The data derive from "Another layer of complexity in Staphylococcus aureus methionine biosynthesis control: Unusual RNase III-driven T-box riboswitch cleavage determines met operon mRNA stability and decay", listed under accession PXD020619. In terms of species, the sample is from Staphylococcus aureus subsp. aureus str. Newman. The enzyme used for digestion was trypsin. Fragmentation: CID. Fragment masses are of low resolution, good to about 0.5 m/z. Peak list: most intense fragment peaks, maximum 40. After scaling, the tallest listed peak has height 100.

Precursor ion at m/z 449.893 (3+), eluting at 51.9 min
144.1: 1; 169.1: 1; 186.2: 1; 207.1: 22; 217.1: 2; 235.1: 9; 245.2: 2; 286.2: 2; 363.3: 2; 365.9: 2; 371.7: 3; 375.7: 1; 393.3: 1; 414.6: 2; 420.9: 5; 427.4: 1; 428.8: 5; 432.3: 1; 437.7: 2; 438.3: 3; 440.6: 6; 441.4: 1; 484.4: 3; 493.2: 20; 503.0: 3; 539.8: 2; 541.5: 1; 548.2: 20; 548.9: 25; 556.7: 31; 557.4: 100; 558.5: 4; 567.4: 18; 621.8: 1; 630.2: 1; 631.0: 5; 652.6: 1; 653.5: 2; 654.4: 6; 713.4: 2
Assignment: SFQEAVDSYR(+10)K(+8)
Estimated confidence: 0.99
Chemical formula: C46[13C]12H88N10[15N]6O20 | Monoisotopic mass: 1346.6585 Da | Cleavages seen: 4 of 10 | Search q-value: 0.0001 | Protein match: Putative phosphoesterase NWMN_0885 (NWMN_0885, A6QFM5) | Protein positions: 12-22 | Protein's organism: Staphylococcus aureus | Observed mass: 1346.657 Da
Ions assigned: 207.1 [a2]; 235.1 [b2]; 428.8 [y7++]; 493.2 [y8++]; 548.2 [y9-H2O++]; 557.4 [y9++]; 631.0 [y10++]